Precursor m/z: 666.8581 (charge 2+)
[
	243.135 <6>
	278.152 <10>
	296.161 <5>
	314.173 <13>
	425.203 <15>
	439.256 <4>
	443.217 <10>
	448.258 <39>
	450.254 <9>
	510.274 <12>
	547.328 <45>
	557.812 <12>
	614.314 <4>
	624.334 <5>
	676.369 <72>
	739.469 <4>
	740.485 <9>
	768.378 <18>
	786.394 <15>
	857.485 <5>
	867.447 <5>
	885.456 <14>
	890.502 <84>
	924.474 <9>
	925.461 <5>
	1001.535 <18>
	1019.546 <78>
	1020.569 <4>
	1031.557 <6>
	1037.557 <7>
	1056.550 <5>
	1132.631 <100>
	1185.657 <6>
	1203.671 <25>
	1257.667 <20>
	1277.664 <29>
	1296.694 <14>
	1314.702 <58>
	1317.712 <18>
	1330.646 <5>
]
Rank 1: EALEK(hib)EVGIMK
Confidence: highly likely, 90%
Modifications: hydroxyisobutyrylation on K5 | Calculated mass: 1331.7007 Da | Backbone bonds with an ion: 8 of 10 | Neutral mass: 1331.702 Da
What each peak is:
1132.631 y9
890.502 y7
1019.546 y8
676.369 y6
547.328 y5
448.258 y4
1203.671 y10
768.378 b6-H2O
1001.535 y8-H2O
425.203 b4-H2O
786.394 b6
885.456 b7
314.173 b3
557.812 y9-H2O++
510.274 y8++
278.152 y2
443.217 b4
924.474 b8-H2O
1037.557 b9-H2O
243.135 internal LE
1185.657 y10-H2O
867.447 b7-H2O
925.461 b8-NH3
296.161 b3-H2O

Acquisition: Sample: Mus musculus. Sample details: material: kidney. The digestion used trypsin. Run on timsTOF Pro. Multiply charged fragments may be listed at their singly charged m/z, since the data were charge-deconvoluted.